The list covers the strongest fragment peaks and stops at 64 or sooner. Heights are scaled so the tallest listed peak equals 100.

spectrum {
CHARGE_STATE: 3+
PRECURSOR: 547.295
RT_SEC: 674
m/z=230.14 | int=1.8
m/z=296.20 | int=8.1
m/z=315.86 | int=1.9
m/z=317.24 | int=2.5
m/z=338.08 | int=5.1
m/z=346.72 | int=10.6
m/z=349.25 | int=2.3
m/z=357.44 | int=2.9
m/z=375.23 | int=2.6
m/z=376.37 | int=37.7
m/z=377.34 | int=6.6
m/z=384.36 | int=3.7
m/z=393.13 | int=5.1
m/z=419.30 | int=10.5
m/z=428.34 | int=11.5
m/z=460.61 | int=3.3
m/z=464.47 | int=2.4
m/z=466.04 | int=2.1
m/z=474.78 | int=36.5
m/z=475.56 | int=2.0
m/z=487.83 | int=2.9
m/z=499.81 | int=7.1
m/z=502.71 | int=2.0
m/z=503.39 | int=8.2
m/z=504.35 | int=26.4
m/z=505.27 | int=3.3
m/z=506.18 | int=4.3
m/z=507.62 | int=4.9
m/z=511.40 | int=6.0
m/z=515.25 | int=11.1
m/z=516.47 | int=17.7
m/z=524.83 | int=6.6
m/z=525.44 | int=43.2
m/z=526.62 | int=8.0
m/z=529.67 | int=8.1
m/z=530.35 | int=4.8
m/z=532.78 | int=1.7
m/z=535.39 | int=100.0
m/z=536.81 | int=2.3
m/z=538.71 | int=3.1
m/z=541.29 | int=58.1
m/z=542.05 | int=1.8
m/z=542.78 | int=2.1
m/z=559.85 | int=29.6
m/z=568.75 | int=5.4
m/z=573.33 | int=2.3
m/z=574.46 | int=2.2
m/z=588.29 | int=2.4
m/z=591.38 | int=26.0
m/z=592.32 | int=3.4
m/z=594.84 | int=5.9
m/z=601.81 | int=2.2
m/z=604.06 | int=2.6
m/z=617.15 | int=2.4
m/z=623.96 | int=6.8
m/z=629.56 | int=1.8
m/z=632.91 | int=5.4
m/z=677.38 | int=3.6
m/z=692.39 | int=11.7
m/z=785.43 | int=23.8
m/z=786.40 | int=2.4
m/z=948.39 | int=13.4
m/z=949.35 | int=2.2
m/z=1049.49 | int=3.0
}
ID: (+229.16)-TDNGPAYTSQK(+229.16), probability 99%
Modified residues: a TMT 6/10/11-plex tag on the N-terminus and a TMT 6/10/11-plex tag on K11
Chemical formula: C65[13C]8H116N16[15N]2O24
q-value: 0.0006
Order not shown by the fragments: T1-A6
Ion assignments:
mz,ion
525.44,b8++
376.37,y1
474.78,b7++
559.85,b9-H2O++
504.35,y2
591.38,y3
785.43,b6
516.47,b8-H2O++
948.39,b7
692.39,y4
428.34,y5++ or b2-H2O
346.72,y4++
419.30,y5-H2O++
503.39,y7-H2O++
296.20,y3++
377.34,y1 isotope
568.75,b9++
632.91,b10++
592.32,y3 isotope
505.27,y2 isotope
1049.49,b8
786.40,b6 isotope
573.33,y3-H2O
949.35,b7 isotope

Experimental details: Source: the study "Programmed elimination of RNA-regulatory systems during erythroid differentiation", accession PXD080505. The study covers Homo sapiens and Mus musculus. Conditions of this sample: material: sorted blood reticulocytes; method: TMT multiplexed, SPS-MS3 with FAIMS; fraction: BPRP fraction 12. Cleaved with trypsin. Ion dissociation was performed by CID. Fragment m/z values are accurate only to about 0.5.